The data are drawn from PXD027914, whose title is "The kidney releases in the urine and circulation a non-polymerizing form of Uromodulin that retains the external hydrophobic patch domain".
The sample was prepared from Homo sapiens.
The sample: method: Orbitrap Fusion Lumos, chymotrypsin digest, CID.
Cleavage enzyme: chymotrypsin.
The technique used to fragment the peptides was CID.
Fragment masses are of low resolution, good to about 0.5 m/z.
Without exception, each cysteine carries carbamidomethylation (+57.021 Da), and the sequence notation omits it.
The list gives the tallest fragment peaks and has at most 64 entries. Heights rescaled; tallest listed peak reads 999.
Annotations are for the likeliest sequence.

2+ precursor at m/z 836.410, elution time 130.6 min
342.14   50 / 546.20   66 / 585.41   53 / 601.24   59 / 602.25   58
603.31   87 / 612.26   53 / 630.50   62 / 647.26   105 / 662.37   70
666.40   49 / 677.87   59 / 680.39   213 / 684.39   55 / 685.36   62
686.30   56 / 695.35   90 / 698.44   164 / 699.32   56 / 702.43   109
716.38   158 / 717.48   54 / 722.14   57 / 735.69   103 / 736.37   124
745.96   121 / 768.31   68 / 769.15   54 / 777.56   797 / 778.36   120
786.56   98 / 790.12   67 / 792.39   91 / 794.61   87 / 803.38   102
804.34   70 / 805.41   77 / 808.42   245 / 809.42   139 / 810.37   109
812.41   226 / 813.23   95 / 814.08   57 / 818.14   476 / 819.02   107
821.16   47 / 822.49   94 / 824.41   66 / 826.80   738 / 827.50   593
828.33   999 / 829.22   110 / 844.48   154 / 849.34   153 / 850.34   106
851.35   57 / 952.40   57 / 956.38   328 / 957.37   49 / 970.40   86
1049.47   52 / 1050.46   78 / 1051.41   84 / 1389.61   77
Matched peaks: 828.33 y7, 956.38 y8, 603.31 b6, 716.38 b7, 844.48 b8, 1389.61 b13, 1051.41 y9-H2O, 585.41 b6-H2O, 698.44 b7-H2O, 827.50 parent-H2O 2+, 699.32 b7-H2O isotope, 717.48 b7 isotope, 829.22 y7 isotope, 957.37 y8 isotope
Leading candidate: TLTISSLQPDDFATY
ID confidence: 0.90
Mods: none | Molecular formula: C75H114N16O27 | Theoretical neutral mass: 1670.8039 Da | Share of listed intensity explained: 32% | Neutral mass: 1670.805 Da